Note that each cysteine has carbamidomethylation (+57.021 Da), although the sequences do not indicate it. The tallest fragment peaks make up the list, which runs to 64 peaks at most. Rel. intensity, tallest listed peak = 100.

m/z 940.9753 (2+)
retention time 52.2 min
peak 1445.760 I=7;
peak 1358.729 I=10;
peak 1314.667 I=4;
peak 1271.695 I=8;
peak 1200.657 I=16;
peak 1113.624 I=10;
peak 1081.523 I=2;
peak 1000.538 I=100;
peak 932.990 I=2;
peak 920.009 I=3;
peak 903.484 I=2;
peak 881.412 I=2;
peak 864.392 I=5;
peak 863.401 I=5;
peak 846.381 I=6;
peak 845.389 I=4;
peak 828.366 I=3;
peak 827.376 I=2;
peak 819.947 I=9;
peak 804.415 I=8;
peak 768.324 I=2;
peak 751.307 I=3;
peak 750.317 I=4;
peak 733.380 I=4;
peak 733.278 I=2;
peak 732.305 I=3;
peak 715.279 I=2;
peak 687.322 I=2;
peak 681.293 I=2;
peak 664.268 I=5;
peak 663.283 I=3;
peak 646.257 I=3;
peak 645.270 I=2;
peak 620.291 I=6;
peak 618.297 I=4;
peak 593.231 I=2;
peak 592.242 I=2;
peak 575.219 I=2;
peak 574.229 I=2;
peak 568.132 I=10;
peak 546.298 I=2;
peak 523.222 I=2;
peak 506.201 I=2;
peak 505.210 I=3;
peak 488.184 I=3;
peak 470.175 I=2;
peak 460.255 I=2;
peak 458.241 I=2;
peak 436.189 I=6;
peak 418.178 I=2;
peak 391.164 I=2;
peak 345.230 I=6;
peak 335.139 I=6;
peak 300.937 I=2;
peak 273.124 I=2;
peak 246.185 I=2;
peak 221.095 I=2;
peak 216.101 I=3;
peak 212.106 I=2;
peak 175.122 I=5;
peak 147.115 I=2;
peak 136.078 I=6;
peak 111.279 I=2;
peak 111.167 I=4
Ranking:
  YGNTSSASIPVALCDAVR (99%)
Calculated monoisotopic mass: 1879.9098 Da; Bonds covered: 15 of 17; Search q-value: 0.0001; Protein: Beta-ketoacyl-[acyl-carrier-protein] synthase III (fabH, A0A1D2KCR8); Position in protein: 265-282; Organism: Brochothrix thermosphacta
Ions assigned:
175.12 y1
345.23 y3
460.26 y4
620.29 y5
733.38 y6
804.42 y7
903.48 y8
1000.54 y9
1113.62 y10
1200.66 y11
1271.70 y12
1358.73 y13
1445.76 y14
221.10 b2
335.14 b3
436.19 b4
523.22 b5
681.29 b7
768.32 b8
881.41 b9
418.18 b4-H2O
505.21 b5-H2O
592.24 b6-H2O
593.23 b6-NH3
663.28 b7-H2O
664.27 b7-NH3
750.32 b8-H2O
751.31 b8-NH3
863.40 b9-H2O
864.39 b9-NH3
216.10 NT internal
273.12 GNT internal
136.08 immonium Y

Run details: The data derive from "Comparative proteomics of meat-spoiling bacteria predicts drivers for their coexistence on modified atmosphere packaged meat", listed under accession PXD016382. Sample conditions: material: bacterial cells; medium: meat simulation medium; time: exponential growth phase. The proteins underwent trypsin digestion. The instrument in this experiment was Q Exactive HF-X; ions were fragmented by HCD.